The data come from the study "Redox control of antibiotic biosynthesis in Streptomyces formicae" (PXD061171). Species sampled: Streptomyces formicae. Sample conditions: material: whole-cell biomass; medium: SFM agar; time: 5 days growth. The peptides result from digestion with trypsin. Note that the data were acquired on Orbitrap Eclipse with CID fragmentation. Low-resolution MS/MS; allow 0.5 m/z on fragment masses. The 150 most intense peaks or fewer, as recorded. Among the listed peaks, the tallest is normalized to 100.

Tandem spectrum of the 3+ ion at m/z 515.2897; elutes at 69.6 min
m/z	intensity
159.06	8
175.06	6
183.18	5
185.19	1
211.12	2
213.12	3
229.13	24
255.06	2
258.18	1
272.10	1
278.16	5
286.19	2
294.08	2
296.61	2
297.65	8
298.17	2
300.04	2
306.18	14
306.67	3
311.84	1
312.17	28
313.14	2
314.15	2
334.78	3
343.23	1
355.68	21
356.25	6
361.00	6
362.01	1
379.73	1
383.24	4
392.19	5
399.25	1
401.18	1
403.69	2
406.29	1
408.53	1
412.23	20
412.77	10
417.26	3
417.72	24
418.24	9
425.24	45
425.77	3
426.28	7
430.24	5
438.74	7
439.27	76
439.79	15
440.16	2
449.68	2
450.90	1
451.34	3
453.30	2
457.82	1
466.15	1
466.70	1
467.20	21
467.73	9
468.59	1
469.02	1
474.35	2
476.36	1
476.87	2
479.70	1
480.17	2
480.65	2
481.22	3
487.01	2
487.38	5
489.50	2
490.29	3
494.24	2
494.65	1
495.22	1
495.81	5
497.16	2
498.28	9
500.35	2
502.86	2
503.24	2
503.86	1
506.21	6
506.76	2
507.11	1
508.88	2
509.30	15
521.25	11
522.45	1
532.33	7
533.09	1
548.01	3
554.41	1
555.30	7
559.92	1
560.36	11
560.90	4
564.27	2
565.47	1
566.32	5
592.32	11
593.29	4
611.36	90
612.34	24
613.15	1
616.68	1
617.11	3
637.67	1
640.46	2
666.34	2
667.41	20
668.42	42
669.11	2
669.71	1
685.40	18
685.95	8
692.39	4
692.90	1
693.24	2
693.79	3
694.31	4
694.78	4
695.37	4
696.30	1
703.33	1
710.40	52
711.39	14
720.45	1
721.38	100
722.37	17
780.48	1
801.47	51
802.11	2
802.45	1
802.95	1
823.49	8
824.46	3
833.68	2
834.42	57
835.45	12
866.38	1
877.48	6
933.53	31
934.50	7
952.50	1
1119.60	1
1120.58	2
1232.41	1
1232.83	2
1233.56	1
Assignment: [+304.2071]-TDAEIVWLHR [99%]
Modifications: a TMTpro tag on the N-terminus; Chemical formula: C64[13C]7H111N17[15N]2O19; Precursor mass error: -0.4 ppm; Explained intensity: 55%; Cleavages seen: 8 of 9; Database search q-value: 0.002; Protein match: Iron utilization protein (KY5_1423, A0A291Q3Y7); Protein positions: 183-192; Protein's organism: Streptomyces formicae; Precursor neutral mass: 1542.847 Da
Peaks accounted for:
imm. W: 159.06
y1: 175.06
y3(2+): 213.12
y4(2+): 306.18
y2: 312.17
y5(2+): 355.68
y6(2+): 412.23
b5(2+): 417.72
y3: 425.24
b6(2+): 467.20
p-H2O(3+): 509.30
b2: 521.25
b2 13C: 522.45
b7(2+): 560.36
b3: 592.32
y4: 611.36
y4 13C: 612.34
b9(2+): 685.40
y5: 710.40
y5 13C: 711.39
b4: 721.38
b4 13C: 722.37
y6: 823.49
y6 13C: 824.46
b5: 834.42
b5 13C: 835.45
b6: 933.53